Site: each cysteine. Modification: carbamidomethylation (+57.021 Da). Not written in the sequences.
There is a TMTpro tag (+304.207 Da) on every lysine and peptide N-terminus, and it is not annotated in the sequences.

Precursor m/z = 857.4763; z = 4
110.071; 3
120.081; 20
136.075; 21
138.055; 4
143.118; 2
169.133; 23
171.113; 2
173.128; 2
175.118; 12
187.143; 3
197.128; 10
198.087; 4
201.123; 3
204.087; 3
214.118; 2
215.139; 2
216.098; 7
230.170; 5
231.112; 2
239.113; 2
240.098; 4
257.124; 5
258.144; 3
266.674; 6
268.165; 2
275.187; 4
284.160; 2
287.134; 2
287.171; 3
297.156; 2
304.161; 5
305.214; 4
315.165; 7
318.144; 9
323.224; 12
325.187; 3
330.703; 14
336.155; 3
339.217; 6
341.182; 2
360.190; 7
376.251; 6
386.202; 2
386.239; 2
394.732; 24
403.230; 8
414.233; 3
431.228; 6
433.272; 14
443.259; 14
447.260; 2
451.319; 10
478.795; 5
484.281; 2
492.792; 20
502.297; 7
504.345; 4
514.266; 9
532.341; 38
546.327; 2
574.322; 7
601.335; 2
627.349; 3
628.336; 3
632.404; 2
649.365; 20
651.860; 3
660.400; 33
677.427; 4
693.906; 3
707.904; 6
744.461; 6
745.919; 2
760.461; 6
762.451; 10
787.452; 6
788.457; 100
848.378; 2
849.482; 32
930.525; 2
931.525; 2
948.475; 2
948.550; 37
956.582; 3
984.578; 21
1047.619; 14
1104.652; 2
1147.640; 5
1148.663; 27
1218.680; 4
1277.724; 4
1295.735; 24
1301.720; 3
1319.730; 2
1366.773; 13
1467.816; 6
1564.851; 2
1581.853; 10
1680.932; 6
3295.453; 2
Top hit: AGVQQPVYATIGSGIVNTAFTVVSLFVVER [99%]
Precursor error: -3.6 ppm | Share of listed intensity explained: 74% | Source protein: Solute carrier family 2, facilitated glucose transporter member 1 (SLC2A1, P11166) | Protein's organism: Homo sapiens | Measured neutral mass: 3425.876 Da | Order taken from the database: P6-V7, I11-I15
Annotated peaks:
m/z 120.08: imm(F)
m/z 136.08: imm(Y)
m/z 143.12: int(IG-CO)
m/z 169.13: int(PV-CO)
m/z 171.11: int(IG)
m/z 173.13: int(TV-CO)
m/z 175.12: y1
m/z 187.14: int(TI-CO)
m/z 197.13: int(PV)
m/z 198.09: int(NT-H2O)
m/z 201.12: int(TV)
m/z 214.12: int(VN)
m/z 215.14: int(TI)
m/z 216.10: int(NT)
m/z 257.12: int(QQ)
m/z 258.14: int(IGS)
m/z 287.13: y2-NH3
m/z 297.16: int(VNT-H2O)
m/z 304.16: y2
m/z 305.21: intact tag
m/z 315.17: int(VNT)
m/z 318.14: int(YAT-H2O)
m/z 325.19: y5^2
m/z 336.16: int(YAT)
m/z 360.19: int(PVY)
m/z 376.25: b1
m/z 386.20: y3-NH3
m/z 403.23: y3
m/z 431.23: int(PVYA)
m/z 433.27: b2
m/z 447.26: int(FTVV)
m/z 502.30: y4
m/z 504.35: a3
m/z 532.34: b3
m/z 632.40: a4
m/z 649.37: y5
m/z 660.40: b4
m/z 760.46: a5
m/z 762.45: y6
m/z 788.46: b5
m/z 849.48: y7
m/z 931.53: y8-NH3
m/z 948.55: y8
m/z 956.58: a7
m/z 984.58: b7
m/z 1047.62: y9
m/z 1147.64: b8
m/z 1148.66: y10
m/z 1218.68: b9
m/z 1277.72: y11-H2O
m/z 1295.74: y11
m/z 1301.72: b10-H2O
m/z 1319.73: b10
m/z 1366.77: y12
m/z 1467.82: y13
m/z 1581.85: y14
m/z 1680.93: y15

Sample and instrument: Origin (species): Homo sapiens. Digestion of the proteins employed trypsin. The mass spectrometer used was Orbitrap Exploris 480, with HCD as the fragmentation method.